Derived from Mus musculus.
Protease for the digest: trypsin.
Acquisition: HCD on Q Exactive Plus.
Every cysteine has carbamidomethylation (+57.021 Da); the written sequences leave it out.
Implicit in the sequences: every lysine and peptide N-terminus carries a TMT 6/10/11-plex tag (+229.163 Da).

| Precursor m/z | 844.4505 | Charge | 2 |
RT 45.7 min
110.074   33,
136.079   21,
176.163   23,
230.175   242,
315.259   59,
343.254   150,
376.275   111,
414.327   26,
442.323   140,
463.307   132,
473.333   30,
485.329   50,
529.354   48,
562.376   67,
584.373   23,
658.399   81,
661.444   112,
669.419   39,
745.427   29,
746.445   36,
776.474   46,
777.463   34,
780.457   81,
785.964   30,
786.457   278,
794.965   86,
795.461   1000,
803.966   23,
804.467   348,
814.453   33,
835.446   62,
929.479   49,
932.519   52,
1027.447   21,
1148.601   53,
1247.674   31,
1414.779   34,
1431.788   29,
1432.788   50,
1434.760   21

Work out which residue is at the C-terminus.
K = lysine.

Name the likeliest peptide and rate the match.
LVSESS(ph)DVVSK
Confidence: highly likely

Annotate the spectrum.
315.259 = a1, 343.254 = b1, 376.275 = y1, 414.327 = a2, 442.323 = b2, 463.307 = y2, 529.354 = b3, 562.376 = y3, 658.399 = b4, 661.444 = y4, 745.427 = b5, 776.474 = y5, 795.461 = p-H3PO4^2, 814.453 = b6-H3PO4, 835.446 = p-H2O^2, 929.479 = b7-H3PO4, 932.519 = y7-H3PO4, 1027.447 = b7, 1148.601 = y9-H3PO4, 1247.674 = y10-H3PO4

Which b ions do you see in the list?
b1, b2, b3, b4, b5 and b7.